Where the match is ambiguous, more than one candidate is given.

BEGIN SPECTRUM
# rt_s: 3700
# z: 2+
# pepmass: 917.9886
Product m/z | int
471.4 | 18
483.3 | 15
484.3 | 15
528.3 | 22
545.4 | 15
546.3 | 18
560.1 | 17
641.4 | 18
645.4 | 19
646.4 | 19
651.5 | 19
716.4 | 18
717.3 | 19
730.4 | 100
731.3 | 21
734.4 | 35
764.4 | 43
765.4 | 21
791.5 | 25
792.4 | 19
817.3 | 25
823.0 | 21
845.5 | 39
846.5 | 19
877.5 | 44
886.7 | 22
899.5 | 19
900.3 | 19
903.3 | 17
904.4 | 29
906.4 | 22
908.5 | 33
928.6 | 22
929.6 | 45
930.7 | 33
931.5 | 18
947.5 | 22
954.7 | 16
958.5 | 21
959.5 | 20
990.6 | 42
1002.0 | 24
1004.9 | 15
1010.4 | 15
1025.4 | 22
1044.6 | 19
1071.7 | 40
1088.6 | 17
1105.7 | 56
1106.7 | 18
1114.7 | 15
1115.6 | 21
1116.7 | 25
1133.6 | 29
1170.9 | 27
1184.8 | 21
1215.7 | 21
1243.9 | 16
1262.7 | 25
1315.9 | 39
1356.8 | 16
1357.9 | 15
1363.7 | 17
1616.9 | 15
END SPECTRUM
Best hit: KYEVMILIDPTVEER, good, 90%
Mods: none; Elemental formula: C82H135N19O26S; Calculated monoisotopic mass: 1833.9546 Da; Mass error: +4.4 ppm; Share of listed intensity explained: 38%; Cleavages seen: 6 of 14; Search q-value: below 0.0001; From protein: Small ribosomal subunit protein bS6 (rpsF, U1GHN0); Organism: Cutibacterium granulosum; Measured neutral mass: 1833.963 Da; Residues whose order the peaks leave open: K1-V4, P10-R15
Fragment annotation:
ion	m/z
b5	651.5
y6	730.4
y6 iso1	731.3
b6	764.4
b6 iso1	765.4
y7	845.5
y7 iso1	846.5
b7	877.5
p-H2O 2+	908.5
y8	958.5
b8	990.6
y9	1071.7
b9-NH3	1088.6
b9	1105.7
b9 iso1	1106.7
y10 or b10-H2O	1184.8
y11	1315.9

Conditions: Sample source (organism): Cutibacterium granulosum DSM 20700. Protease used: trypsin. For these measurements the instrument was Orbitrap Fusion Lumos and fragmentation was done by CID. Low-resolution MS/MS; allow 0.5 m/z on fragment masses.